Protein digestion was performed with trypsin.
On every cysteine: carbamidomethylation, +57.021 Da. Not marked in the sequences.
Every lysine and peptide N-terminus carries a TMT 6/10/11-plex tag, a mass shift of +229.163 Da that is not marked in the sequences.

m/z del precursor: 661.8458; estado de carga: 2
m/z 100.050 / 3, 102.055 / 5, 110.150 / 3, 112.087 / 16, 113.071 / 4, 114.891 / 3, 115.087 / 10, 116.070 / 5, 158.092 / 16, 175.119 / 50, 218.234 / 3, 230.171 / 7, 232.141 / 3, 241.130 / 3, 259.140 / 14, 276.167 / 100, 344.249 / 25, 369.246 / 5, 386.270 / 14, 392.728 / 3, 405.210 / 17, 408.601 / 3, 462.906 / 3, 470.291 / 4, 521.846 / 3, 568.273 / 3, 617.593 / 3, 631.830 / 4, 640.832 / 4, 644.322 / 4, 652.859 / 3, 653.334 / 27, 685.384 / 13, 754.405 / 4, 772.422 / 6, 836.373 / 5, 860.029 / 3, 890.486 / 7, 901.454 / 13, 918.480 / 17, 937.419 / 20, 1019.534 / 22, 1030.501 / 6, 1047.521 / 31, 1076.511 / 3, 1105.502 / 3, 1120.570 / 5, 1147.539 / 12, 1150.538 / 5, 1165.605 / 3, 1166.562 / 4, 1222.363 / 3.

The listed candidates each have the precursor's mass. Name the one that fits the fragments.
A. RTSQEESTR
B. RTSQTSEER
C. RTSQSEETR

Choose C, RTSQSEETR. b and y ions with a match: 6 for A, 6 for B and 8 for C.

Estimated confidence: 0.98
Fragment annotation:
  175.119 y1
  276.167 y2
  405.210 y3
  836.373 y7
  937.419 y8
  386.270 b1
  918.480 b6
  1047.521 b7
  158.092 y1-NH3
  259.140 y2-NH3
  470.291 b2-NH3
  685.384 b4-NH3
  772.422 b5-NH3
  901.454 b6-NH3
  1030.501 b7-NH3
  890.486 a6
  1019.534 a7
  653.334 precursor-NH3^2
  102.055 imm(E)
  112.087 imm(R-NH3)
  230.171 whole tag